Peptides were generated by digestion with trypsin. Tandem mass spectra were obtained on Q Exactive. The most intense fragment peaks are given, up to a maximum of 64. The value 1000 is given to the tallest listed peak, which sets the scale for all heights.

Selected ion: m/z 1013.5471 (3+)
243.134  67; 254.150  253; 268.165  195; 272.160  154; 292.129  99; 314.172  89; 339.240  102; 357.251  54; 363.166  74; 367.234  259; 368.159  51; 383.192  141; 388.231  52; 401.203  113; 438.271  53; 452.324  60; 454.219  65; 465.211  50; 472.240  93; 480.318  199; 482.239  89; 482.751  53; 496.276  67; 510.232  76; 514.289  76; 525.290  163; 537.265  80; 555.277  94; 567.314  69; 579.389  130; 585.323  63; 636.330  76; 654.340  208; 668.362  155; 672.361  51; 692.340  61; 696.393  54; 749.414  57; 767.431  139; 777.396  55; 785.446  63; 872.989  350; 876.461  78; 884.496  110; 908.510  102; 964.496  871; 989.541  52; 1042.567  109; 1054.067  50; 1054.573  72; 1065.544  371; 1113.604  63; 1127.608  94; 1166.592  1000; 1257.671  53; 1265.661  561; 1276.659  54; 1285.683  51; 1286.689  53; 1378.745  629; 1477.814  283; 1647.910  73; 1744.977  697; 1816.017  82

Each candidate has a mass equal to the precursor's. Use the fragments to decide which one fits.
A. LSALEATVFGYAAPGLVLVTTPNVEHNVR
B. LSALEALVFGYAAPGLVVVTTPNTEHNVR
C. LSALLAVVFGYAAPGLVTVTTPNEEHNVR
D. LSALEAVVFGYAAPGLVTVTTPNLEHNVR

A, which is LSALEATVFGYAAPGLVLVTTPNVEHNVR. Matched b and y fragment ions: 22 for A, 6 for B, 4 for C and 7 for D.

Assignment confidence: secure
Assigned peaks:
mz,ion
243.13,internal LE
254.15,b3-H2O
268.17,internal PGL
272.16,b3
292.13,internal GYA
314.17,internal ALE
363.17,internal GYAA
367.23,b4-H2O
368.16,internal FGY
388.23,y3
401.20,internal SALE
480.32,internal PGLVL
482.75,y8²⁺
496.28,b5-H2O
514.29,b5
525.29,y4
567.31,b6-H2O
579.39,internal PGLVLV
585.32,b6
636.33,y5-H2O
654.34,y5
668.36,b7-H2O
767.43,b8-H2O
785.45,b8
872.99,y16²⁺
908.51,y17²⁺
964.50,y8
989.54,b10
1054.07,y20²⁺
1054.57,y20²⁺ M+1
1065.54,y9
1127.61,y21²⁺
1166.59,y10
1265.66,y11
1276.66,b13-H2O
1378.75,y12
1477.81,y13
1647.91,y15
1744.98,y16
1816.02,y17